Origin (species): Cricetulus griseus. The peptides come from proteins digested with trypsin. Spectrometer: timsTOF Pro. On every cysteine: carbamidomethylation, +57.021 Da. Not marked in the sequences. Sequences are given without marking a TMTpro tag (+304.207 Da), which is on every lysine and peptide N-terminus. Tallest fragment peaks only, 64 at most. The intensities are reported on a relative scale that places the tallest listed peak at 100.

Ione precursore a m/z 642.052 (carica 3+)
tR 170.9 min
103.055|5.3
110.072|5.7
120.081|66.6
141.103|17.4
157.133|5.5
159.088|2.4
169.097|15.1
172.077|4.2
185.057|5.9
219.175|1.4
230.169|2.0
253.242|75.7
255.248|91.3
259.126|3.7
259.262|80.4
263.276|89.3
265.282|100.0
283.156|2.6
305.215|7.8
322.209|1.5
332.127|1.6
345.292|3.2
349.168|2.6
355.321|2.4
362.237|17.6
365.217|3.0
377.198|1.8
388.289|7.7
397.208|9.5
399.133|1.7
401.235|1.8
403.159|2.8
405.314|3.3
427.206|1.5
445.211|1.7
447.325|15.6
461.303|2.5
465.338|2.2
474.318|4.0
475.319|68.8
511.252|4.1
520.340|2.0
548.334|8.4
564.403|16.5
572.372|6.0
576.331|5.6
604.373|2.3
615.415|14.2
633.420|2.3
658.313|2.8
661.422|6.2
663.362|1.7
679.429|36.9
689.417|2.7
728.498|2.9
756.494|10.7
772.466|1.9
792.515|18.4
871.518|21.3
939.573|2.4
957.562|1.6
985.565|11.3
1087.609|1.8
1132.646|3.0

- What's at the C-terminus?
  The residue is leucine or isoleucine (L/I).

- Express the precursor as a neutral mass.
  1923.134 Da, found by subtracting 1.00728 from the m/z and multiplying the difference by 3.

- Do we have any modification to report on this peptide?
  No reportable modification.

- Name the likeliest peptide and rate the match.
  1. GIPALDNFLDKL (0.99)

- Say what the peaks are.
  120.081 immonium F
305.215 tag ion
362.237 b1
397.208 internal PALD
447.325 a2
475.319 b2
511.252 internal PALDN
564.403 y2
572.372 b3
661.422 y3-H2O
679.429 y3
728.498 a5
756.494 b5
792.515 y4
871.518 b6
939.573 y5
957.562 a7
985.565 b7

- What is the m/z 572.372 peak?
  Ion: b3. m/z: 572.372. Corresponds to the first 3 residues (GIP), charge 1+.

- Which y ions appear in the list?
  y2, y3, y4 and y5.

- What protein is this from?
  Elongation factor 2 (EEF2, P09445), residues 847 to 858; the same sequence is also encoded elsewhere (other genes: 3).

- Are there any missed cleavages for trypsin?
  The missed-cleavage count is 1, with no cut after K11.